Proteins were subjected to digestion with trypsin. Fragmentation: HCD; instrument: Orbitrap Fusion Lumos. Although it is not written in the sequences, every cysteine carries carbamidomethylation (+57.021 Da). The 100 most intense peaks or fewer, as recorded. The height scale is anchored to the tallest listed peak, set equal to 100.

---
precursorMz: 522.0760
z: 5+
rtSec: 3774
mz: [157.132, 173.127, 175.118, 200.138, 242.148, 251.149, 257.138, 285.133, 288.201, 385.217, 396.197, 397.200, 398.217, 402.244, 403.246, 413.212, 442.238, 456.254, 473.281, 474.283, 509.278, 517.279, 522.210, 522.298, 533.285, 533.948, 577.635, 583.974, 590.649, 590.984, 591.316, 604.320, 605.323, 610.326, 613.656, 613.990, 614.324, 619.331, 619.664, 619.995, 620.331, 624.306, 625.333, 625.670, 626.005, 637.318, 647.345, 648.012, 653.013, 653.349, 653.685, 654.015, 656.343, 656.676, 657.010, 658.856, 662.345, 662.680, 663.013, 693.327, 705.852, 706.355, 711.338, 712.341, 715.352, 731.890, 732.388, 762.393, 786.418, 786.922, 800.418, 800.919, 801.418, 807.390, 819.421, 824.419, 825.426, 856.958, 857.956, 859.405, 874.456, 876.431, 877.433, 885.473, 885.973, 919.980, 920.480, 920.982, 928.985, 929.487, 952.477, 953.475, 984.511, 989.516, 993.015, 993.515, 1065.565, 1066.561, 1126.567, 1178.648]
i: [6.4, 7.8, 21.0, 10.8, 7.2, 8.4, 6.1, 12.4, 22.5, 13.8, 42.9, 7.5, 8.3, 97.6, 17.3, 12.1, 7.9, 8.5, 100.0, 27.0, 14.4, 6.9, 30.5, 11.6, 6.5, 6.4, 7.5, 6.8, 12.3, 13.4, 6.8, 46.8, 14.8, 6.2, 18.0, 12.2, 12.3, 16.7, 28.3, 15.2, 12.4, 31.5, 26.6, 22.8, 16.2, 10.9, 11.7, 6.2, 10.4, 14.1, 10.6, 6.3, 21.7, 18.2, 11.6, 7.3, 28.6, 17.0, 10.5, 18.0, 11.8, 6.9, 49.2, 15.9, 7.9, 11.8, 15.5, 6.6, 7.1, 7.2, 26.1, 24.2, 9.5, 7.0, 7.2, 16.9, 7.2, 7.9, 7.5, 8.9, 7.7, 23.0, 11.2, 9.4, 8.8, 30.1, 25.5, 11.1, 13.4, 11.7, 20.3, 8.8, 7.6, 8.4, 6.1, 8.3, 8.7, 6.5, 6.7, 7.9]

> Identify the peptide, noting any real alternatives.
EAGRLDSLQLLHFHLGSQMANIR
Reliability: firm

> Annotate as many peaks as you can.
y1 175.12, y2 288.20, y3 402.24, y4 473.28, y5 604.32, y8 876.43, y9 989.52, y10 1126.57, y11²⁺ 637.32, y12²⁺ 705.85, y13²⁺ 762.39, y3-NH3 385.22, y4-NH3 456.25, y6-NH3 715.35, y8-NH3 859.41, y15-NH3²⁺ 874.46, b4-H2O 396.20, b5-H2O 509.28, b6-H2O 624.31, b7-H2O 711.34, b8-H2O 824.42, b9-H2O 952.48, b10-H2O 1065.57, b10-H2O²⁺ 533.29, b11-H2O 1178.65, b13-H2O²⁺ 731.89, b14-H2O²⁺ 800.42, b15-H2O²⁺ 856.96, b16-H2O²⁺ 885.47, b17-H2O²⁺ 928.99, b18-H2O²⁺ 993.02, b18-NH3²⁺ 993.52, internal LQ 242.15, internal LH 251.15, internal HF-CO 257.14, internal HF 285.13, internal LHF 398.22, internal GRLD 442.24, b4-H2O iso1 397.20, y3 iso1 403.25, y4 iso1 474.28, y5 iso1 605.32, y12²⁺ iso1 706.36, b7-H2O iso1 712.34, b13-H2O²⁺ iso1 732.39, b14-H2O²⁺ iso1 800.92, b14-H2O²⁺ iso2 801.42, b8-H2O iso1 825.43, y8 iso1 877.43, b16-H2O²⁺ iso1 885.97, b17-H2O²⁺ iso1 929.49, b9-H2O iso1 953.48, b10-H2O iso1 1066.56

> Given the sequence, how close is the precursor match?
The mass error is -4.3 ppm, as the calculated m/z is 522.0782.